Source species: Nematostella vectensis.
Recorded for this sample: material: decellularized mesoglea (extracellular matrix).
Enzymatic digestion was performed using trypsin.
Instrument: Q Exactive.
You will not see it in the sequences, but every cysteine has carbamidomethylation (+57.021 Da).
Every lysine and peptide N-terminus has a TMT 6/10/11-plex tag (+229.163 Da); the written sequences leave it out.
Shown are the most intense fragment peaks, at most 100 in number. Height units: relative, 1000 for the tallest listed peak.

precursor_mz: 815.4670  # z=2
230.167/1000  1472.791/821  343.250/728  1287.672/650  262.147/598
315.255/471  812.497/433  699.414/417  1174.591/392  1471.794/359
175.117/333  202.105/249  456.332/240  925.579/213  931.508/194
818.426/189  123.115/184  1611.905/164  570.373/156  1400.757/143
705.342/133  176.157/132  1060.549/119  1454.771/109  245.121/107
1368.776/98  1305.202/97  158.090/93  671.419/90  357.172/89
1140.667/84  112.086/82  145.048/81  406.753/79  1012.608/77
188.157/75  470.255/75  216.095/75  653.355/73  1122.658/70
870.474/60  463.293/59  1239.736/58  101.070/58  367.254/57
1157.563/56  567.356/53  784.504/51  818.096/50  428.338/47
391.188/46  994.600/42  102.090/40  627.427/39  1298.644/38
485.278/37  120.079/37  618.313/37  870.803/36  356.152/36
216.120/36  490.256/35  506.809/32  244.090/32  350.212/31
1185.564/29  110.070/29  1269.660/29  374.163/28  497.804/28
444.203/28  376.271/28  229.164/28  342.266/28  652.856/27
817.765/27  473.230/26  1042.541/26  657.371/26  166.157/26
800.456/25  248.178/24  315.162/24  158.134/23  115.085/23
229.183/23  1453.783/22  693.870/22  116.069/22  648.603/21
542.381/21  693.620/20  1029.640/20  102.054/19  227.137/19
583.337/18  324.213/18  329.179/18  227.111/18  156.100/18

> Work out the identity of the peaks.
101.07: Imm-Q, 102.05: Imm-E, 112.09: Imm-R-17, 158.09: y1-17, 175.12: y1, 216.10: SQ internal, 230.17: intact tag, 244.09: NE internal, 245.12: y2-17, 262.15: y2, 315.16: SQV internal, 315.26: a1, 329.18: ISQ internal, 343.25: b1, 357.17: INE internal, 374.16: y3-17, 391.19: y3, 428.34: a2, 444.20: SQVE internal, 456.33: b2, 470.26: INEI internal, 473.23: y4-17, 490.26: y4, 542.38: a3, 570.37: b3, 618.31: y5, 671.42: a4, 699.41: b4, 705.34: y6, 784.50: a5, 812.50: b5, 818.43: y7, 925.58: b6, 931.51: y8, 994.60: b7-18, 1012.61: b7, 1042.54: y9-18, 1060.55: y9, 1122.66: b8-18, 1140.67: b8, 1157.56: y10-17, 1174.59: y10, 1239.74: b9, 1269.66: y11-18, 1287.67: y11, 1368.78: b10

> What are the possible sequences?
IINEIISQVESR 0.99